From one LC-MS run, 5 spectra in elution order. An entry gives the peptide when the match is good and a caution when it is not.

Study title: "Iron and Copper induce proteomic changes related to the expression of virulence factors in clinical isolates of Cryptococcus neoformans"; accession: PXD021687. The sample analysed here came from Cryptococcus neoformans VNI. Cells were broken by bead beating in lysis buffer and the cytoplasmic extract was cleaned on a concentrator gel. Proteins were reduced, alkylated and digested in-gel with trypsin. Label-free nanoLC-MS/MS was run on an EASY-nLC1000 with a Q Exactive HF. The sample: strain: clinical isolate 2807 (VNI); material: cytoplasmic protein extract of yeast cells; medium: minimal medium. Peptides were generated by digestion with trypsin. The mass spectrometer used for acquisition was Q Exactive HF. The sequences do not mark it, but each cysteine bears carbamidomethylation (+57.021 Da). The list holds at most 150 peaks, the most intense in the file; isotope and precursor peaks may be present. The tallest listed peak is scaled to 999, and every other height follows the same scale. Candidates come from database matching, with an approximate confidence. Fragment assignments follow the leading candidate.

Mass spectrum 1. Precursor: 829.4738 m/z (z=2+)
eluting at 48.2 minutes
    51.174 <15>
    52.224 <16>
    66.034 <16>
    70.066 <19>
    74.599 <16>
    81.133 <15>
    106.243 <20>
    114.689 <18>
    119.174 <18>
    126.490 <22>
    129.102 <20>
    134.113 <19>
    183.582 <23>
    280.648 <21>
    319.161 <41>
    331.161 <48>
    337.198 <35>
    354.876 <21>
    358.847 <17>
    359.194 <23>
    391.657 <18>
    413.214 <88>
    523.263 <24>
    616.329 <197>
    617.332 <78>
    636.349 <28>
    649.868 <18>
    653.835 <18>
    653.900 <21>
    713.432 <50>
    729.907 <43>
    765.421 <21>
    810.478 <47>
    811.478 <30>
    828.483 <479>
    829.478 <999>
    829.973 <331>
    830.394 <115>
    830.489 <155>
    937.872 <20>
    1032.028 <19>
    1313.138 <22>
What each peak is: 129.102 y(1)-18, 337.198 b(3), 413.214 y(3), 523.263 b(5), 636.349 b(6), 729.907 y(13)^2, 765.421 y(14)^2, 829.478 parent^2, 829.973 parent^2 13C
Peptide call: KAHGEIVALNVIHEK (probable)
Species: Cryptococcus neoformans

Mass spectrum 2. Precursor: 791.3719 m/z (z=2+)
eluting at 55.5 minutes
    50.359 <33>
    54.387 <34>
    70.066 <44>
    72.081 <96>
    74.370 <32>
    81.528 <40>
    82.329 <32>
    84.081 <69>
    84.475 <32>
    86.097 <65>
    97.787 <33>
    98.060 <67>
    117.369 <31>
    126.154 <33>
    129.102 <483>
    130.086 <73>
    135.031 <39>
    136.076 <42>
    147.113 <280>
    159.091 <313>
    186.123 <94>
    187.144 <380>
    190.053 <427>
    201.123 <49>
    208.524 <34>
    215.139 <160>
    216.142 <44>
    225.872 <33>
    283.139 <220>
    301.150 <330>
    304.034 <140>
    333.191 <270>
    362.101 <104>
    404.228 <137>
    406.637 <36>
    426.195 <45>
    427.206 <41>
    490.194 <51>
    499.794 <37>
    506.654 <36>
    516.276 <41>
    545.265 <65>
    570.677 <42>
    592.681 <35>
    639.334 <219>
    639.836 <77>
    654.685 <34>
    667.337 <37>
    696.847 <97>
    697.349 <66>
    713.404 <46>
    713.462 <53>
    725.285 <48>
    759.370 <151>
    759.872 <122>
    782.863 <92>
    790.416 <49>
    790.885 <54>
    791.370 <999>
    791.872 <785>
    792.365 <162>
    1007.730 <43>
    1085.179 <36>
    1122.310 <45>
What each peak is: 70.066 Imm-P, 84.081 Imm-K-17, 129.102 y(1)-18, 130.086 y(1)-17, 136.076 Imm-Y, 147.113 y(1), 159.091 Imm-W, 190.053 b(1), 301.150 internal DGK, 333.191 y(2), 362.101 b(3), 404.228 y(3), 426.195 b(4)-64, 490.194 b(4), 639.334 y(11)^2, 639.836 y(11)^2 13C, 696.847 y(12)^2, 697.349 y(12)^2 13C, 759.370 parent-64^2, 759.872 parent-64^2 13C, 782.863 parent-17^2, 791.370 parent^2, 791.872 parent^2 13C
Peptide call: (+42.01)-M(+15.99)DGKPATQYQAWK (secure)
Species: Cryptococcus neoformans

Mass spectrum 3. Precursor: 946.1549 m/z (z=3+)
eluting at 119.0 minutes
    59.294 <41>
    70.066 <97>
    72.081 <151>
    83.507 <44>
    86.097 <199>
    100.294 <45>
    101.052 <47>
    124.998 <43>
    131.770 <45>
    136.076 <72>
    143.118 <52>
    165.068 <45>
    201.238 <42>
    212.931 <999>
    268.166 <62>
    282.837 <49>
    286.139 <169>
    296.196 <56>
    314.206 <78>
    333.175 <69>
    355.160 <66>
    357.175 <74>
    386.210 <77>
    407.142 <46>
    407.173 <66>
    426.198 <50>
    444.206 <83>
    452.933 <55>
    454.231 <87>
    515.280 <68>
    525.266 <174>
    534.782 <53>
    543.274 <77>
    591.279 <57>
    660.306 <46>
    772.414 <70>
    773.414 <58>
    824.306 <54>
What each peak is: 70.066 Imm-P, 72.081 Imm-V, 86.097 Imm-L/I, 136.076 Imm-Y, 143.118 a(2), 286.139 b(3), 333.175 y(3), 357.175 b(4), 426.198 b(5)-18, 444.206 b(5), 515.280 a(6), 525.266 b(6)-18, 543.274 b(6)
Peptide call: VADASVFPLIPDCRIQNVVYM(+15.99)VGEK (uncertain)

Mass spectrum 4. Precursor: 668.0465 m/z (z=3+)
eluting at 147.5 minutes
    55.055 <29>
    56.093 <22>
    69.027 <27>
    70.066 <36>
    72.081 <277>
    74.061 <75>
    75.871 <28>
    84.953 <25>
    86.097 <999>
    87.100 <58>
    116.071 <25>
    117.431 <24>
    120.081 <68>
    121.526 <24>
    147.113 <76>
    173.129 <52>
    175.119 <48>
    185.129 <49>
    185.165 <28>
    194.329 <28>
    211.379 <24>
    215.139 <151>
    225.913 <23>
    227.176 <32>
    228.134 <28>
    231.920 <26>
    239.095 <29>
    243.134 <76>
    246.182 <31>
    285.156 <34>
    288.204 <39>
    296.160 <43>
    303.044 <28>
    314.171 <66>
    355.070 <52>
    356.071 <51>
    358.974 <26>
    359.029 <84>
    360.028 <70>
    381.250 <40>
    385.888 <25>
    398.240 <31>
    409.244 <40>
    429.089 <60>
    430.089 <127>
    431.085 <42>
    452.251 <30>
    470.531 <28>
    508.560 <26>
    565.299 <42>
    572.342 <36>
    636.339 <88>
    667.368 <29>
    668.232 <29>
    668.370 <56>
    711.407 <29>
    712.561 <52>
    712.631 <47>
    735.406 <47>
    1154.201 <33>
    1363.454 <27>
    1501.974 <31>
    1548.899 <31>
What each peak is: 72.081 Imm-V, 74.061 y(1)^2, 86.097 Imm-L/I, 87.100 Imm-L/I 13C, 147.113 y(1), 185.129 internal IA, 215.139 a(2), 227.176 internal LL, 228.134 internal NL, 243.134 b(2), 246.182 y(2), 285.156 internal LGN, 296.160 b(3)-18, 314.171 b(3), 398.240 internal LGNL, 409.244 b(4)-18, 565.299 y(5), 572.342 y(6)-64, 636.339 y(6), 711.407 b(7), 735.406 y(7)
Peptide call: EIALGNLLALTGTVAAM(+15.99)TVK (probable)
Species: Cryptococcus neoformans

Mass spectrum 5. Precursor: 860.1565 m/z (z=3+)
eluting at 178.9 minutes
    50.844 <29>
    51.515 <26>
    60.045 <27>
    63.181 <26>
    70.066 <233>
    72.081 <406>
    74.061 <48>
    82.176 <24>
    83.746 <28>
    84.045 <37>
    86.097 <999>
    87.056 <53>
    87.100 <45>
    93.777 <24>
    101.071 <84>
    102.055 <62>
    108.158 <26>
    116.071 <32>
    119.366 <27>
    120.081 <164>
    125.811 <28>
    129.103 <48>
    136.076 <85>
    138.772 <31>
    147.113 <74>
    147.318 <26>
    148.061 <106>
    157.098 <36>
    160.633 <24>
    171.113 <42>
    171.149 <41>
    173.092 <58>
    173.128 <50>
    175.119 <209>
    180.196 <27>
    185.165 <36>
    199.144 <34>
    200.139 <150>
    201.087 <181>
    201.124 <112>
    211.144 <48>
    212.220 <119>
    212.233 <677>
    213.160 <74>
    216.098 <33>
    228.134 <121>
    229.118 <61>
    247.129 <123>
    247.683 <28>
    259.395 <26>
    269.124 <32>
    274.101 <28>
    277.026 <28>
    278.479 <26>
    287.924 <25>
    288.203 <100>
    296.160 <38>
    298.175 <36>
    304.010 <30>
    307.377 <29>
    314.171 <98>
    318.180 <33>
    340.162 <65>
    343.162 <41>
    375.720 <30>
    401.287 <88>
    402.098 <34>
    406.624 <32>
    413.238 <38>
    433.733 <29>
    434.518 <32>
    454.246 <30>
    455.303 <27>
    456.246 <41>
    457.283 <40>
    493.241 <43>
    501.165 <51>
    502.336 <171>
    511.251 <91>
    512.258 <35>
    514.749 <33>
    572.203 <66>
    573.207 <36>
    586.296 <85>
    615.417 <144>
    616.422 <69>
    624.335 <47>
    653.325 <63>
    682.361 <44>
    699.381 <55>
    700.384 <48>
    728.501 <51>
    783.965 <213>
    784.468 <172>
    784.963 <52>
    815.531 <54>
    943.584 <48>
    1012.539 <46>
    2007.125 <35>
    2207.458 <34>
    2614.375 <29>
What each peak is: 60.045 Imm-S, 70.066 Imm-P, 72.081 Imm-V, 74.061 Imm-T, 84.045 Imm-E-18, 86.097 Imm-L/I, 87.056 Imm-N, 87.100 Imm-L/I 13C, 101.071 Imm-Q, 102.055 Imm-E, 120.081 Imm-F, 173.092 a(2), 173.128 internal SL-28, 175.119 y(1), 185.165 internal VL-28, 201.087 b(2), 201.124 internal SL, 211.144 internal LP, 213.160 internal VL, 216.098 internal SQ, 269.124 internal PGN, 288.203 y(2), 296.160 b(3)-18, 314.171 b(3), 318.180 internal AFV, 340.162 internal PGNA, 401.287 y(3), 457.283 internal FVLP, 502.336 y(4), 511.251 internal PPTSQ, 512.258 internal PPTSQ 13C, 586.296 internal PGNAFV, 615.417 y(5), 616.422 y(5) 13C, 624.335 internal PPTSQL, 653.325 b(7), 728.501 y(6), 783.965 y(14)^2, 784.468 y(14)^2 13C, 784.963 y(14)^2 13C2, 815.531 y(7), 943.584 y(8), 1012.539 b(10)
Peptide call: AELPGNAFVLPPTSQLQSLLTIIR (secure)
Species: Cryptococcus neoformans